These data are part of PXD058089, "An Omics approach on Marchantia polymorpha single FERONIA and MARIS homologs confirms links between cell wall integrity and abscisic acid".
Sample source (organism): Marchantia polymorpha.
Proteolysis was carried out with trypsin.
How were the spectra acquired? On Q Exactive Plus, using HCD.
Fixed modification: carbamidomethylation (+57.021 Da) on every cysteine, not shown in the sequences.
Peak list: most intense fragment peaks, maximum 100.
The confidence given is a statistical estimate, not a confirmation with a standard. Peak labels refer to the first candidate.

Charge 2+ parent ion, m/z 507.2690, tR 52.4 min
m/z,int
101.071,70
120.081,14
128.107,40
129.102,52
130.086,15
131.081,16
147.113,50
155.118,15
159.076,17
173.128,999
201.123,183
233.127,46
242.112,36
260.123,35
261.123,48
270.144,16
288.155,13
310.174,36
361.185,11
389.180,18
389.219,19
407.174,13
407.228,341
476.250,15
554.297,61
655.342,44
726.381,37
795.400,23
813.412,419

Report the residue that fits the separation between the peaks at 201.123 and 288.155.
Taking the difference yields 87.032, in agreement with serine (S), residue mass 87.032.

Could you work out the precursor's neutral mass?
With 1.00728 as the proton mass, (m/z − 1.00728) × 2 = 1012.523 Da.

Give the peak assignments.
Imm-F 120.081 | y1-H2O 129.102 | y1-NH3 130.086 | internal SA-CO 131.081 | y1 147.113 | internal SA 159.076 | a2 173.128 | b2 201.123 | internal PY-CO 233.127 | internal SAT-H2O 242.112 | internal SAT 260.123 | internal PY 261.123 | b3-H2O 270.144 | b3 288.155 | y2 310.174 | y3-H2O 389.219 | y3 407.228 | y4 554.297 | y5 655.342 | y6 726.381 | y7-H2O 795.400 | y7 813.412

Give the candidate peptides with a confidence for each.
1) TVSATFPYK (99%)

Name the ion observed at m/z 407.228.
m/z 407.228 is y3: the last 3 residues (PYK), charge 1+.

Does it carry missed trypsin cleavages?
No.

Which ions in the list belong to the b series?
b2 and b3.

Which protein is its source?
Ferredoxin thioredoxin reductase alpha chain domain-containing protein (AXG93_620s1110, A0A176VQQ7), residues 137 to 145; the same sequence is also encoded elsewhere (other genes: 1).